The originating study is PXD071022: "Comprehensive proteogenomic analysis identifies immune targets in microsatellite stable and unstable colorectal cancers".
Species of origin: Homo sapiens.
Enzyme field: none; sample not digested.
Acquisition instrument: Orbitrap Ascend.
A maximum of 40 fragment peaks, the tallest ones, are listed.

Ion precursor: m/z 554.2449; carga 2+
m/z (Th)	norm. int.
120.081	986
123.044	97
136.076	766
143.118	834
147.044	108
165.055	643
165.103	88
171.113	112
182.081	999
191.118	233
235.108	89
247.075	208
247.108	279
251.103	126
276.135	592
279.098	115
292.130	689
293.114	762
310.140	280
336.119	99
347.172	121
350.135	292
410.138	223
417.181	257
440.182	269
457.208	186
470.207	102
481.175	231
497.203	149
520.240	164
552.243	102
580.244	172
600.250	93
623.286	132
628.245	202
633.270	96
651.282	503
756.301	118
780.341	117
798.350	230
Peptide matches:
1. GLMDYAFQY [confident]
Mods: none | Molecular formula: C52H70N10O15S | Theoretical neutral mass: 1106.4743 Da | Precursor error: +0.9 ppm | Explained intensity: 80% | Bond coverage: 6 of 8 | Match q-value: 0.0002
Assignments: 120.08 (immonium F); 136.08 (immonium Y); 143.12 (a2); 171.11 (b2); 182.08 (y1); 235.11 (YA internal); 247.08 (MD internal); 251.10 (DY-CO internal); 276.14 (FQ internal); 279.10 (DY internal); 292.13 (y2-H2O); 293.11 (y2-NH3); 310.14 (y2); 347.17 (AFQ internal); 350.14 (DYA internal); 410.14 (MDY internal); 417.18 (b4); 440.18 (y3-NH3); 457.21 (y3); 481.18 (MDYA internal); 497.20 (DYAF internal); 580.24 (b5); 623.29 (a6); 633.27 (b6-H2O); 651.28 (b6); 780.34 (b7-H2O); 798.35 (b7)